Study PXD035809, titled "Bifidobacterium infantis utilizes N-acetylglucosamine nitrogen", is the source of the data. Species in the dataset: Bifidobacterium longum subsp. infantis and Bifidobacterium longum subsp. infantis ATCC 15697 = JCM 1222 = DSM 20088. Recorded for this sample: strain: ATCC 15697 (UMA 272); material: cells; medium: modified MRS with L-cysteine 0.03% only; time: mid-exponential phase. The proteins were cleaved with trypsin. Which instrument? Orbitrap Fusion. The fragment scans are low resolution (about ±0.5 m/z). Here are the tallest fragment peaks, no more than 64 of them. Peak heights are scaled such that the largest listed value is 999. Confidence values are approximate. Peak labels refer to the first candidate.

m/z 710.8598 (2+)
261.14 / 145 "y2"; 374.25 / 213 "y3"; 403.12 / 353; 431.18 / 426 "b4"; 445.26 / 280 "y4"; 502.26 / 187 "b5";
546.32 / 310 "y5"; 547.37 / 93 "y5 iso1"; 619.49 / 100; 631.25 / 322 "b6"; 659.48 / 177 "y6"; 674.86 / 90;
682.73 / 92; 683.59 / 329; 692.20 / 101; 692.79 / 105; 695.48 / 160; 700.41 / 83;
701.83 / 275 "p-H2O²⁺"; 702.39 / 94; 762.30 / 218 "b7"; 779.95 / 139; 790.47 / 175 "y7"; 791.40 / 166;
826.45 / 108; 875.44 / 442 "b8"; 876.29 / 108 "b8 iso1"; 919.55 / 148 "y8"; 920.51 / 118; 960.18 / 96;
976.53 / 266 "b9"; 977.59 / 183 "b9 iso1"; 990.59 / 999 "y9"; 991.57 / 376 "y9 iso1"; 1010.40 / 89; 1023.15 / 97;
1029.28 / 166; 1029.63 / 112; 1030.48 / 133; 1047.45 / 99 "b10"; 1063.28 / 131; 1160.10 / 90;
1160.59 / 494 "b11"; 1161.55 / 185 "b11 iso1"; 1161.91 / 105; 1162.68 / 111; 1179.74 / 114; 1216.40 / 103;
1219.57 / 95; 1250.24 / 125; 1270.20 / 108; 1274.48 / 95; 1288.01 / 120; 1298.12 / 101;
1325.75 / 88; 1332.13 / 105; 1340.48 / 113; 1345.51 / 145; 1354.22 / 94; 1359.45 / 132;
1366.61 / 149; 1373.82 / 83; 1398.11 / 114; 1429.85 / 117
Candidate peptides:
1) (-17.03)-QYGVAEMLTALNK [almost certain, 99%]
Modified residues: cyclisation to pyroglutamate on the N-terminus
Elemental formula: C63H101N15O20S
Calculated monoisotopic mass: 1419.7068 Da
Mass error: -1.2 ppm
Explained intensity: 54%
Bond coverage: 8 of 12
Protein match: Alpha-1,4-glucan:maltose-1-phosphate maltosyltransferase (glgE, Q8G784)
Taxon: Bifidobacterium longum